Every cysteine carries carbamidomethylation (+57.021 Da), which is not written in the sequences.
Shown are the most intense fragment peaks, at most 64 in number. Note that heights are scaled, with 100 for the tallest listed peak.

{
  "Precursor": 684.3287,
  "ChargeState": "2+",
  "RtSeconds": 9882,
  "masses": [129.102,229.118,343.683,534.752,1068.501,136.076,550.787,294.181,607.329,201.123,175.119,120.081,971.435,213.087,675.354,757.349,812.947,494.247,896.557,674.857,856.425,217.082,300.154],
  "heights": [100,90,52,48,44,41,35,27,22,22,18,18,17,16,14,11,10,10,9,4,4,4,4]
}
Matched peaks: imm F (120.08), y1-H2O (129.10), a2 (201.12), internal-PD (213.09), b2 (229.12), y2 (294.18), b3 (300.15), y9++ (534.75), y6 (757.35), y7 (856.43), y9 (1068.50)
Top hit: LDAPDVNFSDFK (99%)
Modified residues: none
Theoretical neutral mass: 1366.6405 Da
Matched intensity: 62%
Cleavages seen: 5 of 11
Species: Pseudomonas putida
Neutral mass: 1366.643 Da
Order taken from the database: L1-D2, P4-D5, N7-D10, F11-K12

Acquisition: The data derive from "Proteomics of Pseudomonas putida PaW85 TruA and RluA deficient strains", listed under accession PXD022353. This sample is of Pseudomonas putida KT2440 origin. The sample: strain: PaW85 (KT2440 isogenic); material: whole cells; genotype: wild type; medium: M9 glucose + casamino acids; time: mid-log phase. The proteins had been digested by trypsin. MS instrument: LTQ Orbitrap XL.